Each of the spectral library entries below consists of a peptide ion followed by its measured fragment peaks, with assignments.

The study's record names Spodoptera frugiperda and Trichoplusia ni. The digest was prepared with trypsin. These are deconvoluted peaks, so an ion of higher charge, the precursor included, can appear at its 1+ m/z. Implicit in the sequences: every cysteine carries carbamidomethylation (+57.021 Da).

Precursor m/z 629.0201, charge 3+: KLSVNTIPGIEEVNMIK
129.103|3 <y1-H2O>
130.086|1 <y1-NH3>
147.113|3 <y1>
155.082|7 <internal PG>
198.088|1
240.171|3
260.197|2 <y2>
268.166|3 <internal IPG>
321.702|1
343.162|1 <internal EVN>
384.187|2
391.237|2 <y3>
397.208|5 <internal PGIE>
402.198|3 <internal SVNT>
428.285|3 <b4>
480.248|1
497.272|2
498.260|2
505.280|7 <y4>
515.283|1
525.305|3 <b5-NH3>
526.244|5
542.332|6 <b5>
597.373|3
599.355|1
603.242|1
604.348|7 <y5>
608.343|3
615.383|5 <a6>
625.370|15 <b6-H2O>
626.362|10
643.378|36 <b6>
674.348|1
710.456|3
712.445|1
722.333|3
728.468|6 <a7>
733.392|10 <y6>
738.451|6 <b7-H2O>
739.352|2
756.463|21 <b7>
794.407|2
844.420|2 <y7-H2O>
853.379|2
862.435|22 <y7>
870.404|8
892.520|2 <b9-H2O>
910.537|8 <b9>
975.517|6 <y8>
983.485|6
1023.618|3 <b10>
1032.539|18 <y9>
1111.580|2 <y10-H2O>
1112.574|5 <y10-NH3>
1129.593|100 <y10>
Conf.: 99%